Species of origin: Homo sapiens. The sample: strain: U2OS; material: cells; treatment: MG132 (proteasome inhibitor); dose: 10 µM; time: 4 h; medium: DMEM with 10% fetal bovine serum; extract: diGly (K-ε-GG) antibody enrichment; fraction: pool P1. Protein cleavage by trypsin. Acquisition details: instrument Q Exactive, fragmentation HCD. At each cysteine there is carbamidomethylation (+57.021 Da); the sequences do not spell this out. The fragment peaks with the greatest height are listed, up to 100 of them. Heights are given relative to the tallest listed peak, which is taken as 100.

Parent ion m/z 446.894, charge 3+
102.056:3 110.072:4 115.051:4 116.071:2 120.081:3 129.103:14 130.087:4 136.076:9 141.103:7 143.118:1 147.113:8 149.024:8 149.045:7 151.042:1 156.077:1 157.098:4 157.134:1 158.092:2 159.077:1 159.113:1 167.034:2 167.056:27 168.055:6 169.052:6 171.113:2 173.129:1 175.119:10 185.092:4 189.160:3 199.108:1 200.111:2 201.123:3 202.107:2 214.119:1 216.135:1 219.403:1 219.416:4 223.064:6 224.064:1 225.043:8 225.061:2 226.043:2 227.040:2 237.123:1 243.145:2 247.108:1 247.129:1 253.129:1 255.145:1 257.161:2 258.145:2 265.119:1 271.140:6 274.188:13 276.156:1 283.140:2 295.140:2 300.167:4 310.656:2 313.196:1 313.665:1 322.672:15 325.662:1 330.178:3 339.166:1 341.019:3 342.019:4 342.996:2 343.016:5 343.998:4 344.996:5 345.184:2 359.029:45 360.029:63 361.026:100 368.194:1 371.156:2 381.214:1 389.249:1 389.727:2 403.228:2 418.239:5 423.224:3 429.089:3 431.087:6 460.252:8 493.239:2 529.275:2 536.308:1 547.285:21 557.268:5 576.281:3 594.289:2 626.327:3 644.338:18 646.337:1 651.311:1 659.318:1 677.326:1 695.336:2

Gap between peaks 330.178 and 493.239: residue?
The two peaks differ by 163.061; this matches tyrosine (Y), residue mass 163.063.

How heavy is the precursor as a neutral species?
Neutral mass = 3 × (m/z − 1.00728) = 1337.660 Da.

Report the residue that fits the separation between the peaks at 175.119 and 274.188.
The spacing comes out at 99.069. That corresponds to valine (V), residue mass 99.068.

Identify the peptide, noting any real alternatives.
SK[+114.0429]YTTPSGEVR, 99%

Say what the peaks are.
y1 +R (175.119); y2 +V (274.188); y3 +E (403.228); y4 +G (460.252); y5 +S (547.285); y6 +P (644.338); y6++ (322.672); y10++ (626.327); b2 +SK[+114.0429] (330.178); b3 +Y (493.239); b4 +T (594.289); b5 +T (695.336); y1-NH3 (158.092); y2-NH3 (257.161); y5-H2O (529.275); y6-H2O++ (313.665); b4-H2O (576.281); b5-H2O (677.326); b5-H2O++ (339.166); internal PSGE (371.156); imm. E (102.056); imm. Y (136.076)

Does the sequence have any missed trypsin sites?
The peptide contains none.

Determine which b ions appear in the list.
b2, b3, b4 and b5.